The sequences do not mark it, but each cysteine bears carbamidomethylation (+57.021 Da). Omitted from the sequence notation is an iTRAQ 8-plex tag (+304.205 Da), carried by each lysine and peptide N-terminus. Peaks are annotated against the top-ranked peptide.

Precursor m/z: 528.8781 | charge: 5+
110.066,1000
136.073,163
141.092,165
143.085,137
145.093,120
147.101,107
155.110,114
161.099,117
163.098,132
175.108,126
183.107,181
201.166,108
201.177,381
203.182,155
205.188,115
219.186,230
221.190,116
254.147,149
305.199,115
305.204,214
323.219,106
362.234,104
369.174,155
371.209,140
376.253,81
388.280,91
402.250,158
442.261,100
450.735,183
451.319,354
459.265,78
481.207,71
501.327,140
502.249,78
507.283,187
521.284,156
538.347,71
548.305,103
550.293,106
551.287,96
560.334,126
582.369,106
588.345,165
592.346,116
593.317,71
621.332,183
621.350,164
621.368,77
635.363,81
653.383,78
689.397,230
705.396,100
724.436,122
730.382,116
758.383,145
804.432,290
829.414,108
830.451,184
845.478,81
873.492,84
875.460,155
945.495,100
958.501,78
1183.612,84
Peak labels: 451.319 [y1 +K], 582.369 [y2 +M], 653.383 [y3 +A], 724.436 [y4 +A], 550.293 [b3 +MGG], 621.332 [b4 +A], 758.383 [b5 +H], 829.414 [b6 +A], 450.735 [b7^2 +A], 507.283 [b8^2 +L]
Proposed sequence: MGGAHAALMHQQNQHAAMK
Confidence in the match: very strong
Modified residues: only the fixed ones
Chemical formula: C97[13C]14H182N36[15N]2O30S3
Theoretical neutral mass: 2639.3457 Da
Error: +3.2 ppm
Share of listed intensity explained: 16%
Precursor neutral mass: 2639.354 Da
Stretches of unproven order: M1-G3, M9-H15

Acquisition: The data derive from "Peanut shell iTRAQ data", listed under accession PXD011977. The origin of the sample is Arachis hypogaea. Experimental condition: run type: fraction series; material: shell; extract: high-pH reversed-phase peptide fraction; itraq channels: mixed treatment conditions. The peptides result from digestion with trypsin. Measured on TripleTOF 5600.